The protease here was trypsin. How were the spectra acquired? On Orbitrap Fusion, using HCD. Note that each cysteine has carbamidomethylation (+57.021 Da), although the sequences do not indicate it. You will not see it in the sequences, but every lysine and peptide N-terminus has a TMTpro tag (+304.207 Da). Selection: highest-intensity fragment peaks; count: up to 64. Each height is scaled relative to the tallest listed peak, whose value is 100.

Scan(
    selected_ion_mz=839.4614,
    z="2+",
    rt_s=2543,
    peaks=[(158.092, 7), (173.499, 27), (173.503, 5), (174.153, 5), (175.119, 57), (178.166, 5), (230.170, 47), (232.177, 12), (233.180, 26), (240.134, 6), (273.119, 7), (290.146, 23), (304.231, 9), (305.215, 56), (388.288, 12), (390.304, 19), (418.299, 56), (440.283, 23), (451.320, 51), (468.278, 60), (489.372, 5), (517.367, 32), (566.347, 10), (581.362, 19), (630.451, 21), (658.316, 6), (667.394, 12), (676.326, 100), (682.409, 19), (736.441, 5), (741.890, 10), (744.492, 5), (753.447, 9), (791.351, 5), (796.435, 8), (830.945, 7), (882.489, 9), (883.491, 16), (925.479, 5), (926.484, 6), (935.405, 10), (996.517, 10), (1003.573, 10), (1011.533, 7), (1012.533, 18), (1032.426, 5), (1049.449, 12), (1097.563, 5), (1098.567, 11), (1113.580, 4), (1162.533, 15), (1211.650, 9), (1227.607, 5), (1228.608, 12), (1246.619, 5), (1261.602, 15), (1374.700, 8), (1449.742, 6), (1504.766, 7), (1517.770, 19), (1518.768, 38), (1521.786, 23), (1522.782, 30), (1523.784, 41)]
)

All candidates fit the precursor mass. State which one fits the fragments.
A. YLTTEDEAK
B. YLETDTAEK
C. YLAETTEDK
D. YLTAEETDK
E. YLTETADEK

Final answer: D, YLTAEETDK.

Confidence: almost certain
Peaks accounted for:
m/z 468.278: b1
m/z 305.215: tag ion
m/z 451.320: y1
m/z 440.283: a1
m/z 581.362: b2
m/z 682.409: b3
m/z 667.394: y3
m/z 566.347: y2
m/z 996.517: y6
m/z 753.447: b4
m/z 882.489: b5
m/z 796.435: y4
m/z 830.945: precursor-NH3(2+)
m/z 1011.533: b6
m/z 1227.607: b8
m/z 925.479: y5
m/z 1097.563: y7